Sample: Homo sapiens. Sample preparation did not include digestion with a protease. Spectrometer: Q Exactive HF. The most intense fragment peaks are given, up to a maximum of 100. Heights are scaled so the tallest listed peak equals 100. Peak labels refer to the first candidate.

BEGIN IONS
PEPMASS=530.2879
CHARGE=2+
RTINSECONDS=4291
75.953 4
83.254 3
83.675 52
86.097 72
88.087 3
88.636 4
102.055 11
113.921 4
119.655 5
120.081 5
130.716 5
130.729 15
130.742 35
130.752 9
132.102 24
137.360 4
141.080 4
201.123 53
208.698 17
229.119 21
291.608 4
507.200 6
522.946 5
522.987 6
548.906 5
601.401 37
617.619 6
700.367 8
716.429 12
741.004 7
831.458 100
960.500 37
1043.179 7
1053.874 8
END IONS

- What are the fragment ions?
  132.102 [y(1) +L], 601.401 [y(5)], 716.429 [y(6) +D], 831.458 [y(7) +D], 960.500 [y(8) +E], 229.119 [b(2) +VE], 201.123 [a(2)], 86.097 [imm L/I], 102.055 [imm E]

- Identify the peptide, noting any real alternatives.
  - VEDDSRLLL (0.99)

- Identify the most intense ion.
  Peak m/z 831.458 -> y(7): the last 7 residues (DDSRLLL), charge 1+.

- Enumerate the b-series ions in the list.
  b2.

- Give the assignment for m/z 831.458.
  m/z 831.458 is assigned as y(7), that is, the last 7 residues (DDSRLLL), charge 1+.

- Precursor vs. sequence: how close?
  The error is +0.4 ppm, given a calculated m/z of 530.2877.